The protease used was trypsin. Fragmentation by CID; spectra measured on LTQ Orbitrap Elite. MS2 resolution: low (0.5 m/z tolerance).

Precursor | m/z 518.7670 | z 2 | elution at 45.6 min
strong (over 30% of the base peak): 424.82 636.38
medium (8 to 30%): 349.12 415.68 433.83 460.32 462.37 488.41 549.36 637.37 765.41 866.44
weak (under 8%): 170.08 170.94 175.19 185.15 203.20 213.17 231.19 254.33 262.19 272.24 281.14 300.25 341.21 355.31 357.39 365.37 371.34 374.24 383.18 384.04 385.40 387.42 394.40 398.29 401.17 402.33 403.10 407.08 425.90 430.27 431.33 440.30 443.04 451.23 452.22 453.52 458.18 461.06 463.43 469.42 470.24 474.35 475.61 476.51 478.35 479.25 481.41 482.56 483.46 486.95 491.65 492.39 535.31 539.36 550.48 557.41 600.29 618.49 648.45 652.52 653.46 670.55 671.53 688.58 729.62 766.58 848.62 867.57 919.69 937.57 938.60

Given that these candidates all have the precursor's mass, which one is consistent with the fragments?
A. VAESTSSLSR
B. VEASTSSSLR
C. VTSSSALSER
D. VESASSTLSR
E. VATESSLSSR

Answer: E, VATESSLSSR. For the b and y ions, the match counts are 12 for A, 8 for B, 4 for C, 7 for D and 17 for E.

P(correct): 0.99
Peak assignments: 262.19 is y2, 349.12 is y3, 462.37 is y4, 549.36 is y5, 636.38 is y6, 765.41 is y7, 866.44 is y8, 433.83 is y8(2+), 469.42 is y9(2+), 272.24 is b3, 401.17 is b4, 488.41 is b5, 424.82 is y8-H2O(2+), 470.24 is b5-H2O, 557.41 is b6-H2O, 460.32 is a5 or y9-H2O(2+), 402.33 is b4 isotope, 463.43 is y4 isotope, 550.48 is y5 isotope, 637.37 is y6 isotope, 766.58 is y7 isotope, 867.57 is y8 isotope